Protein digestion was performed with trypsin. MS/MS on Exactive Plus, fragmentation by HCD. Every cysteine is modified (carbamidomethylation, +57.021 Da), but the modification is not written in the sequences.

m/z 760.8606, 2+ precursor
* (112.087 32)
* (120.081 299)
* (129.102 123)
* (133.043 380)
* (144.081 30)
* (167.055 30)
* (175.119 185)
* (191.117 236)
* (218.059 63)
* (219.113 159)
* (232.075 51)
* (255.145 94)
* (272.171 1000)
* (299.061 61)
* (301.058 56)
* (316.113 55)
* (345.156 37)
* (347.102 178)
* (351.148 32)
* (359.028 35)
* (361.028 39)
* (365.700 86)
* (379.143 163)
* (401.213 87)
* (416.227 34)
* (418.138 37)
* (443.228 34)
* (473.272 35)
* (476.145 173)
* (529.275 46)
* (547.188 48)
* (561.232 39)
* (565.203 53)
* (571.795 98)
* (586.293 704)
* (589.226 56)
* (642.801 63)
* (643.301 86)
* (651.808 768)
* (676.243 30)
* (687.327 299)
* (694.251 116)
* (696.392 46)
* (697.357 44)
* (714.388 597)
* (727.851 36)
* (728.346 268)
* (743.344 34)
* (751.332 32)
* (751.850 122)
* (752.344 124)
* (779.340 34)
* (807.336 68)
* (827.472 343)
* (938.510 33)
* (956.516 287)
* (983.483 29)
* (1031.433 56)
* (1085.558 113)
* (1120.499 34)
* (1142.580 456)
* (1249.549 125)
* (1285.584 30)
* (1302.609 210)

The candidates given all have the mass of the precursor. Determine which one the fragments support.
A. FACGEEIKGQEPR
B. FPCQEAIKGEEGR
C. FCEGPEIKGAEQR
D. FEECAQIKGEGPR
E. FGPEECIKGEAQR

Pick A, FACGEEIKGQEPR. Matched fragment ions of the b and y series: 21 for A, 2 for B, 2 for C, 4 for D and 2 for E.

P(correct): 0.99
Ion assignments:
mz,ion
175.12,y1
272.17,y2
401.21,y3
529.28,y4
586.29,y5
714.39,y6
827.47,y7
956.52,y8
1085.56,y9
1142.58,y10
571.80,y10^2+
1302.61,y11
651.81,y11^2+
687.33,y12^2+
219.11,b2
379.14,b3
565.20,b5
694.25,b6
807.34,b7
1120.50,b10
1249.55,b11
255.15,y2-NH3
697.36,y6-NH3
938.51,y8-H2O
1285.58,y11-NH3
642.80,y11-H2O^2+
643.30,y11-NH3^2+
676.24,b6-H2O
191.12,a2
351.15,a3
779.34,a7
751.85,parent-H2O^2+
752.34,parent-NH3^2+
218.06,internal-CG
232.08,internal-AC
316.11,internal-GEE
347.10,internal-CGE
418.14,internal-ACGE
443.23,internal-KGQE
476.15,internal-CGEE
112.09,R-NH3 immonium
120.08,F immonium
133.04,C(cam) immonium